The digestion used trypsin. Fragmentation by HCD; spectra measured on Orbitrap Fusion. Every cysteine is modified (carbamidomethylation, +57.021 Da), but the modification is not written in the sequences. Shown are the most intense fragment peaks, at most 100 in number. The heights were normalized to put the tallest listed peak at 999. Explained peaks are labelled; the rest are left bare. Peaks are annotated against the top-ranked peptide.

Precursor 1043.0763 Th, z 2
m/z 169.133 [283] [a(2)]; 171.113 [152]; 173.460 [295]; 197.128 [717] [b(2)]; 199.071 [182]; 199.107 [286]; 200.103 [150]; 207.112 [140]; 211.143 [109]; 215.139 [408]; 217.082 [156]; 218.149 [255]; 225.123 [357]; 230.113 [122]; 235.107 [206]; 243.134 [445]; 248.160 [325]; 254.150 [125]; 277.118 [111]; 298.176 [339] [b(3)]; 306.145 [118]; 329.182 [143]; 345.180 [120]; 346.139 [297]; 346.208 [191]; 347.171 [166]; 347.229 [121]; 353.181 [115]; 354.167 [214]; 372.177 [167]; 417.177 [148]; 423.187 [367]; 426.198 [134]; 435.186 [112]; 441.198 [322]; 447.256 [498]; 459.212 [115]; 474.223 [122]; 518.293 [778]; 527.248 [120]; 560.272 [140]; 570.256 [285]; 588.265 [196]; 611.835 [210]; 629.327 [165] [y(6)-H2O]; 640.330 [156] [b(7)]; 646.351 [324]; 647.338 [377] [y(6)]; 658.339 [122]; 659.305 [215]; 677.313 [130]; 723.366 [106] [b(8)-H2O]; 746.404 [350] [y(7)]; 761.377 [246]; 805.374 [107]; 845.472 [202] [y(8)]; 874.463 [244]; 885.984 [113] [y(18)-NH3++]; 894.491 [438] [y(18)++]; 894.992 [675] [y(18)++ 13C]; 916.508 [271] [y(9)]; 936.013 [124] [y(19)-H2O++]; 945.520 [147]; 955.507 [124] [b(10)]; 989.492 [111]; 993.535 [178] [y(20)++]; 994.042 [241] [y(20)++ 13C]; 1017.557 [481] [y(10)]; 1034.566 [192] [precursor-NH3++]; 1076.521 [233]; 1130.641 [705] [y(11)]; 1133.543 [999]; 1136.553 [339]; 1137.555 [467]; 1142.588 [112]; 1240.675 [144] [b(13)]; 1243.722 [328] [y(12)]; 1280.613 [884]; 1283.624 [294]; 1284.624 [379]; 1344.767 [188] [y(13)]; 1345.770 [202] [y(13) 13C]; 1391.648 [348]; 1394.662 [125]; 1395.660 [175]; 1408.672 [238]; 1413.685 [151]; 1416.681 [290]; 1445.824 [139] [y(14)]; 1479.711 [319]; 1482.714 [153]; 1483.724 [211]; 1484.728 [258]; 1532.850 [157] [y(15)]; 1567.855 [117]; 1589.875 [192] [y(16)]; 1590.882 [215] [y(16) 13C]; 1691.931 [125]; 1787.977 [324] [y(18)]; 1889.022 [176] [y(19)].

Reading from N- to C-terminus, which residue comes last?
That is threonine (T).

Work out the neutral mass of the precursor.
In daltons, 2084.138, from (m/z − 1.00728) × 2.

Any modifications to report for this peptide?
No.

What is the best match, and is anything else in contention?
VPTPTGSTTILTAVVNKADVT (high)

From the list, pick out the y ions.
y6, y7, y8, y9, y10, y11, y12, y13, y14, y15, y16, y18, y19 and y20.

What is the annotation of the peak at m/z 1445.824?
The peak at m/z 1445.824 is the ion y(14), which here means the last 14 residues (TTILTAVVNKADVT), charge 1+.